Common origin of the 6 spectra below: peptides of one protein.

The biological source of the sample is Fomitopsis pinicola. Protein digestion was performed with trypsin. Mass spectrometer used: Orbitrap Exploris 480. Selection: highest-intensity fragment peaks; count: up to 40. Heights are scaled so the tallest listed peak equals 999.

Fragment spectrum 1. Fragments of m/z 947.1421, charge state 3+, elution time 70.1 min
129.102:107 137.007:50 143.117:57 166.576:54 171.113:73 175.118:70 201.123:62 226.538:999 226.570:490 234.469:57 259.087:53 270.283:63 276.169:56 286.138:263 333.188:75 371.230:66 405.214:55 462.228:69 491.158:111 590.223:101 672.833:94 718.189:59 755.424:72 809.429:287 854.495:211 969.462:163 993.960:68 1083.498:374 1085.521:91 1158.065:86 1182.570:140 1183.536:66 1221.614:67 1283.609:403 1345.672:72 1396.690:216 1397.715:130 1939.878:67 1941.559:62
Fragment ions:
y_1 +R 175.12
y_2 +T 276.17
y_3 +G 333.19
y_4 +E 462.23
y_7 +PLH 809.43
y_7²⁺ 405.21
y_8 +C[Carbamidomethyl] 969.46
y_9 +N 1083.50
y_10 +V 1182.57
y_11 +T 1283.61
y_12 +I 1396.69
b_2 +VA 171.11
b_3 +D 286.14
b_7 755.42
b_8 +V 854.50
b_12²⁺ 672.83
a_2 143.12
int(TV) 201.12
int(SQC[Carbamidomethyl]D) 491.16
Putative IDs:
- VADLKDLVSQC[Carbamidomethyl]DVITVNC[Carbamidomethyl]PLHEGTR (prob. 99%)

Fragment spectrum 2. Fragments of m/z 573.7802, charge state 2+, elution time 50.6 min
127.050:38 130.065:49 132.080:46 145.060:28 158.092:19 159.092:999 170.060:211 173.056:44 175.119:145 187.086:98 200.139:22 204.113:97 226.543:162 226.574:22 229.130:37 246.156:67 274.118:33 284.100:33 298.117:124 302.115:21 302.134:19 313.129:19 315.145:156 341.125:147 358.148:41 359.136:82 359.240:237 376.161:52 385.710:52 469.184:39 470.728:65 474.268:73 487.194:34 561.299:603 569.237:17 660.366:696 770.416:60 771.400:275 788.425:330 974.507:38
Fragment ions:
y_1 +R 175.12
y_2 +A 246.16
y_3 +I 359.24
y_4 +D 474.27
y_5 +S 561.30
y_6 +V 660.37
y_7 +Q 788.43
y_8 +W 974.51
b_2 +GD 173.06
b_3 +W 359.14
b_4 +Q 487.19
y_1-NH3 158.09
y_2-NH3 229.13
y_7-H2O 770.42
y_7-NH3 771.40
y_7-H2O²⁺ 385.71
b_3-H2O 341.13
b_4-H2O 469.18
b_5-NH3 569.24
a_2 145.06
int(DW-CO) 274.12
int(DW) 302.12
int(VSD) 302.13
int(WQ) 315.15
Imm-W 159.09
Putative IDs:
- GDWQVSDIAR (prob. 99%)

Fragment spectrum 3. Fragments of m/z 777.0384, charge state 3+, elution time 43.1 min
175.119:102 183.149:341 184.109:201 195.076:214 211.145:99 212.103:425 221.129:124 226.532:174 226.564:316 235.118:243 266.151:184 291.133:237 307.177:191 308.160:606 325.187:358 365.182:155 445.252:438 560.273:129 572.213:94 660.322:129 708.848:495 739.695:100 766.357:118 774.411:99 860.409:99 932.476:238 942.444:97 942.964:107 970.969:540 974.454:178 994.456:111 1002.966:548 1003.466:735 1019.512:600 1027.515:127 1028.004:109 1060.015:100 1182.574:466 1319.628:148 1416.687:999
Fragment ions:
y_1 +R 175.12
y_4 +AQA 445.25
y_5 +D 560.27
y_7 +TL 774.41
y_9 +GT 932.48
y_10 +S 1019.51
y_11 +Y 1182.57
y_12 +H 1319.63
y_12²⁺ 660.32
y_13 +P 1416.69
y_13²⁺ 708.85
y_16²⁺ +GM[Oxidation]V 860.41
y_19²⁺ +GGN 974.45
y_20²⁺ +G 1002.97
b_2 +NP 212.10
b_3 +L 325.19
y_20-CH4SO²⁺ 970.97
y_20-NH3²⁺ 994.46
b_2-NH3 195.08
b_3-H2O 307.18
b_3-NH3 308.16
b_4-NH3 365.18
a_2 184.11
int(PL-CO) 183.15
int(PL) 211.15
int(PH) 235.12
y_20²⁺ isotope 1003.47
Putative IDs:
- NPLGGGNGM[Oxidation]VPHYSGTTLDAQAR (prob. 99%)

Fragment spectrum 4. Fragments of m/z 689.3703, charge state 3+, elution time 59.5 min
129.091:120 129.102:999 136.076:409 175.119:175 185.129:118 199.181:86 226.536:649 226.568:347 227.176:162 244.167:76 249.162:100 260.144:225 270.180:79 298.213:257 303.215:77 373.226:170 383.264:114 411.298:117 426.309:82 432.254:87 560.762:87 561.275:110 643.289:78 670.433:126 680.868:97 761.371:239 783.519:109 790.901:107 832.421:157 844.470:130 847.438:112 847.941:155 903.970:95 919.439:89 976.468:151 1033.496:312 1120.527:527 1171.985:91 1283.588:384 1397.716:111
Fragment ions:
y_1 +R 175.12
y_2 +K 303.22
y_3 +E 432.25
y_6 +AEE 761.37
y_7 +A 832.42
y_8 +S 919.44
y_9 +G 976.47
y_10 +G 1033.50
y_11 +S 1120.53
y_11²⁺ 560.76
y_12 +Y 1283.59
y_15²⁺ +AIL 790.90
y_16²⁺ +L 847.44
y_17²⁺ +I 903.97
b_2 +MK 260.14
b_3 +I 373.23
b_6 +LAI 670.43
b_7 +L 783.52
b_7-H2O²⁺ 383.26
int(LA) 185.13
int(IL-CO) 199.18
int(IL) 227.18
int(ILA) 298.21
int(ILAI) 411.30
int(KILA) 426.31
Imm-Y 136.08
y_16²⁺ isotope 847.94
Putative IDs:
- MKILAILYSGGSAAEEEKR (prob. 99%)

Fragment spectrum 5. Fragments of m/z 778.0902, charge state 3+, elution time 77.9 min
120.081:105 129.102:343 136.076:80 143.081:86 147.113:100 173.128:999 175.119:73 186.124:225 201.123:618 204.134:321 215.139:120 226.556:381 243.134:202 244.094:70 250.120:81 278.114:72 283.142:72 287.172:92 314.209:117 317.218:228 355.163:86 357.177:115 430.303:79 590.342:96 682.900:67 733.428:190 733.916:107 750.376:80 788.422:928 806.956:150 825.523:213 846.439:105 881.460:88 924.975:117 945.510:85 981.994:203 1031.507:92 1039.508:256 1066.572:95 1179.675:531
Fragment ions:
y_1 +K 147.11
y_2 +G 204.13
y_3 +I 317.22
y_4 +I 430.30
y_8 825.52
y_11 +PQE 1179.68
y_11²⁺ 590.34
y_13²⁺ +GK 682.90
y_14²⁺ +T 733.43
y_15²⁺ +F 806.96
y_17²⁺ +NY 945.51
y_19²⁺ +LE 1066.57
b_2 +SI 201.12
b_3 +L 314.21
y_1-H2O 129.10
y_2-H2O 186.12
a_2 173.13
int(LE-CO) 215.14
int(LE) 243.13
int(EN) 244.09
int(NY-CO) 250.12
int(NY) 278.11
int(PAN) 283.14
int(TGK) 287.17
int(PQE) 355.16
int(LEN) 357.18
Imm-F 120.08
Imm-Y 136.08
Putative IDs:
- SILENYFTGKPQEPANIIIGK (prob. 99%)

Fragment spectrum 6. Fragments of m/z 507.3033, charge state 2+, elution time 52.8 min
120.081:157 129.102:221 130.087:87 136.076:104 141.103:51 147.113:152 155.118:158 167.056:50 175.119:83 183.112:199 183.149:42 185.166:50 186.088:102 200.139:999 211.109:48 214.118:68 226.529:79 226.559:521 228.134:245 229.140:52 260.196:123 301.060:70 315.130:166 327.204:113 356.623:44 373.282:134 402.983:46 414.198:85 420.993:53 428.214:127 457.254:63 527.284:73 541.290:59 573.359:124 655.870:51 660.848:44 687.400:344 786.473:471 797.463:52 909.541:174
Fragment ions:
y_1 +K 147.11
y_2 +L 260.20
y_3 +L 373.28
y_5 +AE 573.36
y_6 +N 687.40
y_7 +V 786.47
b_2 +NL 228.13
b_3 +V 327.20
y_1-H2O 129.10
y_1-NH3 130.09
b_2-NH3 211.11
a_2 200.14
int(NA) 186.09
int(VN) 214.12
int(NAE) 315.13
int(VNAE) 414.20
int(NAEL) 428.21
b_2 isotope 229.14
Putative IDs:
- NLVNAELLK (prob. 99%)

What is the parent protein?
Formate dehydrogenase (FOMPIDRAFT_1039841, S8G416, Fomitopsis schrenkii).

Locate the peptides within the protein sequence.
MKILAILYSGGSAAEEEKR (1-19), GDWQVSDIAR (146-155), VADLKDLVSQCDVITVNCPLHEGTR (210-234), NLVNAELLK (235-243), NPLGGGNGMVPHYSGTTLDAQAR (298-320), SILENYFTGKPQEPANIIIGK (327-347).

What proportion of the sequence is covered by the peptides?
Of 358 residues, they cover 107 (30%).